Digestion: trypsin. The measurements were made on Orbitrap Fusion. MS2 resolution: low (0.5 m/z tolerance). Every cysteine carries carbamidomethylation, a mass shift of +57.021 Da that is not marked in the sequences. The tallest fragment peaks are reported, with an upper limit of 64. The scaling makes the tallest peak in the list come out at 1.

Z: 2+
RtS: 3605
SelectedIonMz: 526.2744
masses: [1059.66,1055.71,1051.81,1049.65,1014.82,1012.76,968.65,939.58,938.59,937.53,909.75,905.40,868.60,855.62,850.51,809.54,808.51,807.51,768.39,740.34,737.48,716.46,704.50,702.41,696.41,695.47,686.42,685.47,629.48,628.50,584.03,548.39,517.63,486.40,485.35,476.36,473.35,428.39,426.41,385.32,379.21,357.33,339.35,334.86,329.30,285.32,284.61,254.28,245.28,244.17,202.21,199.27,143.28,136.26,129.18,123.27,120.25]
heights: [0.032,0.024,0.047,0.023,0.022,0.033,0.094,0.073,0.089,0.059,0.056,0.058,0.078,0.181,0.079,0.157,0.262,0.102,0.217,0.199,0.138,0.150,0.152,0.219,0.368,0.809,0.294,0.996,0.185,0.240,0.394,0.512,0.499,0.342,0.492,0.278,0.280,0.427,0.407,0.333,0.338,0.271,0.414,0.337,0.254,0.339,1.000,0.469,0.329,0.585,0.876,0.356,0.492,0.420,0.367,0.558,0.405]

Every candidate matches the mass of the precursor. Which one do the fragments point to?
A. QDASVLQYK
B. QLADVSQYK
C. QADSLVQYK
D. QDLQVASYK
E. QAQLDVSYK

D, peptide QDLQVASYK.

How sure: 85%
Fragment ions: 129.18 [y1-18], 136.26 [imm. Y], 244.17 [b2], 284.61 [y5^2+], 329.30 [a3], 357.33 [b3], 485.35 [b4], 517.63 [precursor-18^2+], 695.47 [y6], 696.41 [y6 isotope], 808.51 [y7], 809.54 [y7 isotope]